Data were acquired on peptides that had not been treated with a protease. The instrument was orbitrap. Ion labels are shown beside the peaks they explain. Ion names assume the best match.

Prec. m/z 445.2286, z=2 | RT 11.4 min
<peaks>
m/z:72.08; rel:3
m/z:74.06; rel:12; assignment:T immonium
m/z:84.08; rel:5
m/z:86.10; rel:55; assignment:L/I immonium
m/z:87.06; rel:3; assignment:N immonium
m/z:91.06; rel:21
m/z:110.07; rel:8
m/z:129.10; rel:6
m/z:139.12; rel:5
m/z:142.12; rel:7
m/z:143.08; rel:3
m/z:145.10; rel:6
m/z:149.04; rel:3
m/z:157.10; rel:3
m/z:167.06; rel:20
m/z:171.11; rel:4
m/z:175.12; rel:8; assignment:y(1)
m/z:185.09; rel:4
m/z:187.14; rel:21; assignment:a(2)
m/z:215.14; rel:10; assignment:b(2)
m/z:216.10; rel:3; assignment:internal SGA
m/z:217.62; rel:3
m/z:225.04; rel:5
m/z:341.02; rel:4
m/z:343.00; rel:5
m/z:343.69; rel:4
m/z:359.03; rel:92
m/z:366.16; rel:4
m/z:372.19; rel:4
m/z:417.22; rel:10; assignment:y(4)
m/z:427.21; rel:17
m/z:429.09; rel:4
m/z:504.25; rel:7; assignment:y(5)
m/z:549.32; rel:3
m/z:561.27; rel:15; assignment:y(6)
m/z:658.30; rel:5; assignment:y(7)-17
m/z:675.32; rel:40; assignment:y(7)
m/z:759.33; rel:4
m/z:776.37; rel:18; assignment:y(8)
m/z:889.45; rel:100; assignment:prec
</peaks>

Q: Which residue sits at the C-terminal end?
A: Residue: arginine (R).

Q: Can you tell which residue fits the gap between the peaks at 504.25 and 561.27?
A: Subtraction gives 57.02, which matches the residue mass of glycine (G) (57.02).

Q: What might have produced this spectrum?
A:
  ITNGSGANR [0.99]

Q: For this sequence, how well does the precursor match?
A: The calculated m/z is 445.2279, so the error is +1.5 ppm.